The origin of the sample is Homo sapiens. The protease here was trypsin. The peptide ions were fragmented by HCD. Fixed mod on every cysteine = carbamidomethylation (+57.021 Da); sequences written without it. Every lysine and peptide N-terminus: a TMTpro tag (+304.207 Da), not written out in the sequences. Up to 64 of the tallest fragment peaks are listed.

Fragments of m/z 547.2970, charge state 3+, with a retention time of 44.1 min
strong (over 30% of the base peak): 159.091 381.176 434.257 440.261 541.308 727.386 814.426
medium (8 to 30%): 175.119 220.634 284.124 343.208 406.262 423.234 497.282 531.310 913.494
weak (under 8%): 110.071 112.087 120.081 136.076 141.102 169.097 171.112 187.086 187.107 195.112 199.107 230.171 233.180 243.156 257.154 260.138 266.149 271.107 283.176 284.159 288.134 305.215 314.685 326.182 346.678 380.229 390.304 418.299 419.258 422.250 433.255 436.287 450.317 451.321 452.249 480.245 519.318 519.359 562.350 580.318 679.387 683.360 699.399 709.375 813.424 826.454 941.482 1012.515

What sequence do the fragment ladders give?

The precursor is at m/z 547.2970, its charge is 3+, and its neutral mass is 1638.869 Da.

y series, reading in from the C-terminus, initial value water plus a proton (19.018):
y1 175.119: +156.101 = R
y3 343.208: +168.089 = a gap, perhaps A + P
y4 440.261: +97.053 = P
y5 541.308: +101.047 = T
y6 727.386: +186.078 = W
y7 826.454: +99.068 = V
y8 941.482: +115.028 = D
y9 1012.515: +71.033 = A
End of the y ladder to MH+: 627.36 = a gap, perhaps H + W, after taking off the terminal +304.21

The b ions, taken from the N-terminus, build up from a proton (1.007):
b1 434.257: +433.250 = E with the terminal +304.21
b2 531.310: +97.053 = P
b4 699.399: +168.089 = a gap, perhaps A + P
b5 814.426: +115.027 = D
b6 913.494: +99.068 = V

Between the cleavages of b 531.310 and y 1012.515, by the precursor mass: 97.06 = P

So far the sequence reads EPPADVWTP<168.089>R, with masses in place of the unread parts.

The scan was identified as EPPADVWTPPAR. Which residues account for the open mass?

PA weighs 168.090, for the gap of 168.089.
Its calculated mass is 1638.869 Da, and the precursor gives 1638.869.

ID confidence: 0.99
Peak identities: 112.087 is Imm-R-NH3 | 141.102 is PA-CO internal | 159.091 is Imm-W | 169.097 is PA internal | 171.112 is TP-CO internal | 175.119 is y1 | 195.112 is PP internal | 199.107 is TP internal | 220.634 is y4++ | 260.138 is WT-CO internal | 266.149 is PPA internal | 284.124 is PAD internal | 288.134 is WT internal | 305.215 is intact tag | 326.182 is y3-NH3 | 343.208 is y3 | 381.176 is PPAD internal | 406.262 is a1 | 422.250 is y4-H2O | 423.234 is y4-NH3 | 434.257 is b1 | 440.261 is y4 | 480.245 is PPADV internal | 531.310 is b2 | 541.308 is y5 | 699.399 is b4 | 709.375 is y6-H2O | 727.386 is y6 | 814.426 is b5 | 826.454 is y7 | 913.494 is b6 | 941.482 is y8 | 1012.515 is y9